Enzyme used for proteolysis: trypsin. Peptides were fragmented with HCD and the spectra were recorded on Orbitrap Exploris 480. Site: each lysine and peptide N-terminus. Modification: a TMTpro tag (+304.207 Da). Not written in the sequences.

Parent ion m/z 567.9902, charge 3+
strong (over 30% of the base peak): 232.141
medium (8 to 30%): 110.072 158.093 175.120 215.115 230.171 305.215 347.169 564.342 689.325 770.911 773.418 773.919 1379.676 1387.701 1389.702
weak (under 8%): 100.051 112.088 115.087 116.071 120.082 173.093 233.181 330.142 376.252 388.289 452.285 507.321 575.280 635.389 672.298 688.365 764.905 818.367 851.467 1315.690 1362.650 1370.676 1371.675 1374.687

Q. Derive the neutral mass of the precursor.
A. First m/z − 1.00728, then × 3: 1700.949 Da.

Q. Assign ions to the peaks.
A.
mz,ion
175.120,y1 +R
232.141,y2 +G
347.169,y3 +D
575.280,y5 +VE
689.325,y6 +N
818.367,y7 +E
452.285,b1 +F
507.321,b3(2+) +KE
564.342,b4(2+) +N
158.093,y1-NH3
215.115,y2-NH3
330.142,y3-NH3
672.298,y6-NH3
112.088,immonium R-NH3
120.082,immonium F
305.215,intact tag

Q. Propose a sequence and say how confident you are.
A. FKENVEDGR
ID confidence: 0.99
Alternatives: n/a

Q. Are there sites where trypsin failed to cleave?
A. n = 1; after K2.

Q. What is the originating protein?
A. Dimethylaniline monooxygenase [N-oxide-forming] 2 (Fmo2, Q8K2I3), residues 43 to 51.

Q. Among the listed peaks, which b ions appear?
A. b1, b3 and b4.